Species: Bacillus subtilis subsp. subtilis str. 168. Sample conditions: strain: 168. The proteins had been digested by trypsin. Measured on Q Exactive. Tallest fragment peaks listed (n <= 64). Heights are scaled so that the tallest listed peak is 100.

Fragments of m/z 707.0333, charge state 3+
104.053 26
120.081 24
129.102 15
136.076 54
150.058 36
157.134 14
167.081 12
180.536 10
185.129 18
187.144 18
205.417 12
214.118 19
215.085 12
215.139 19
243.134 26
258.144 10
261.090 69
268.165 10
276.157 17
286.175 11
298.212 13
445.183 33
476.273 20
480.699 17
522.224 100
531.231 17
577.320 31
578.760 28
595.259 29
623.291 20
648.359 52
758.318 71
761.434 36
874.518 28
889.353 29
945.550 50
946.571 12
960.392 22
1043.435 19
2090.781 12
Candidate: DRHADYMATLALIATSIEK
Estimated confidence: 99%
PTMs: none | Elemental formula: C92H151N25O30S | Calculated monoisotopic mass: 2118.0779 Da | Precursor mass error: +0.1 ppm | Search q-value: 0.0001 | Organism: Bacillus subtilis | Order not shown by the fragments: D1-D5, S16-I17, E18-K19
Identified fragments: 104.053 imm(M), 129.102 y1-H2O, 136.076 imm(Y), 157.134 internal-LA-CO, 185.129 internal-LA, 187.144 internal-TL-CO, 215.139 internal-TL, 243.134 internal-IE, 258.144 y2-H2O, 268.165 internal-ATL-H2O, 276.157 y2, 286.175 internal-ATL, 298.212 internal-LAL, 445.183 b7 2+, 476.273 y4, 480.699 b8 2+, 522.224 b9-H2O 2+, 531.231 b9 2+, 577.320 y5, 578.760 b10-H2O 2+, 595.259 b5, 623.291 b11 2+, 648.359 y6, 758.318 b6, 761.434 y7, 874.518 y8, 889.353 b7, 945.550 y9, 960.392 b8, 1043.435 b9-H2O